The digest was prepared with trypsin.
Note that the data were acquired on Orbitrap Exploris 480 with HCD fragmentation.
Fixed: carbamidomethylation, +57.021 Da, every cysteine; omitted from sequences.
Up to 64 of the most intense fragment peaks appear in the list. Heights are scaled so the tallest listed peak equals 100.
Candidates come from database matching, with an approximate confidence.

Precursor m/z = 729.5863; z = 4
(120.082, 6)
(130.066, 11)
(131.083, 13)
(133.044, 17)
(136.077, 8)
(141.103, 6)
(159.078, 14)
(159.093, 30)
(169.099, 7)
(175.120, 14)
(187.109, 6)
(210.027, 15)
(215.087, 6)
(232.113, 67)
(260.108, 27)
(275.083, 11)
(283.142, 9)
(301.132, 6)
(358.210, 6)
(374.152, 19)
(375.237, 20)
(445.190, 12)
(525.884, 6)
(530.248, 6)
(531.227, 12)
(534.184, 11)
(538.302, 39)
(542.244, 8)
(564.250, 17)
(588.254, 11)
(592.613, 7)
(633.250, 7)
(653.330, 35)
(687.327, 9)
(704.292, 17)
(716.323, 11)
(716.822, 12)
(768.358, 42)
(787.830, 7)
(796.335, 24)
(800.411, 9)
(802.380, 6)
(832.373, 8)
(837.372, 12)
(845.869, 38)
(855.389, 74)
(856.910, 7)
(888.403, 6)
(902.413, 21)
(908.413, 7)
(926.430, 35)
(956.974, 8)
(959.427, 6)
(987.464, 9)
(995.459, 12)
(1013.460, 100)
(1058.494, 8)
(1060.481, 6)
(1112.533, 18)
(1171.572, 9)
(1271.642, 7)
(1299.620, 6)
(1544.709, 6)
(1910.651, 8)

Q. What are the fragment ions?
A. 131.083 -> internal-SA-CO, 133.044 -> a1, 136.077 -> immonium Y, 159.078 -> internal-SA, 159.093 -> immonium W, 169.099 -> internal-VS-H2O, 175.120 -> y1, 187.109 -> internal-VS, 232.113 -> a2, 260.108 -> b2, 275.083 -> internal-NC, 301.132 -> internal-WN, 358.210 -> y3-NH3, 374.152 -> b3, 375.237 -> y3, 445.190 -> internal-NCVA, 531.227 -> b13(3+), 534.184 -> b4, 538.302 -> y4, 564.250 -> b14(3+), 588.254 -> internal-PTHHD, 633.250 -> b5, 653.330 -> y5, 687.327 -> internal-PTHHDV, 704.292 -> b6, 768.358 -> y6, 787.830 -> b13-NH3(2+), 796.335 -> b13(2+), 845.869 -> b14(2+), 855.389 -> y7, 902.413 -> b15(2+), 908.413 -> y8-H2O, 926.430 -> y8, 995.459 -> b17(2+), 1013.460 -> y9, 1112.533 -> y10

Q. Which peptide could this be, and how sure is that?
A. {"CVNCVAWNPTHHDVLVSASDDYSLR": "near certain, 99%"}

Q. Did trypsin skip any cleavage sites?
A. Count: 0.

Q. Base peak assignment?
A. m/z 1013.460 is y9: the last 9 residues (SASDDYSLR), charge 1+.